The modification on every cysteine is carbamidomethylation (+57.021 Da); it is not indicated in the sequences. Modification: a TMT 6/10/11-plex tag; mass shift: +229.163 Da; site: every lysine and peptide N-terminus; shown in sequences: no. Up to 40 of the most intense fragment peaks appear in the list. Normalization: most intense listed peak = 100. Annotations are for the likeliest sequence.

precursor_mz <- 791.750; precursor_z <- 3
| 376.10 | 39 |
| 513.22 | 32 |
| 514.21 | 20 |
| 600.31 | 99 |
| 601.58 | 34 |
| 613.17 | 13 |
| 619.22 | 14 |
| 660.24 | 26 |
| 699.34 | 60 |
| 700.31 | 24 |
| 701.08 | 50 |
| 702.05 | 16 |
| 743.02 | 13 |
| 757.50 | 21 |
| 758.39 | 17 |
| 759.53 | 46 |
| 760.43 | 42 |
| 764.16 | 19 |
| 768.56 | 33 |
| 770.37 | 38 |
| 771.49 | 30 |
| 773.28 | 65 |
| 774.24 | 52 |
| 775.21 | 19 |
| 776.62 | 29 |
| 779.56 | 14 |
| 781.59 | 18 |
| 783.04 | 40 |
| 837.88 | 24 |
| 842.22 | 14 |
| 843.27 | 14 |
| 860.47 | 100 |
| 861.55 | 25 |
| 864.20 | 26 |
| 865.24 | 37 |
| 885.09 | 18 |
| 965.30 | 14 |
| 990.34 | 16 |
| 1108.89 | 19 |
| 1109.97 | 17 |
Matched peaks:
y1 376.10
y2 513.22
y3 600.31
b4 660.24
y4 699.34
y4 M+1 700.31
y12++ 757.50
y5 770.37
b5 773.28
b14++ 837.88
b6 860.47
b6 M+1 861.55
What it could be:
1. DSEVLSPMADESLAVSHK	90%
Chemical formula: C96[13C]8H171N23[15N]2O35S
Bonds covered: 8 of 17
Source protein: Ankyrin-2 (Ank2, Q8C8R3)
Protein positions: 2376-2393

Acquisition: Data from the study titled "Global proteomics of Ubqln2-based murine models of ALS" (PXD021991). Species listed for the study: Homo sapiens and Mus musculus. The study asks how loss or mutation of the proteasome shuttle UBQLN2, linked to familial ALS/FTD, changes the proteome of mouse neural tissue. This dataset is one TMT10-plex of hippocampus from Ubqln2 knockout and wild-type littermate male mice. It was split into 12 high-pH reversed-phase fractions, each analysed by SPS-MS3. The protease here was trypsin. Fragmentation was done with CID. MS2 resolution: low (0.5 m/z tolerance).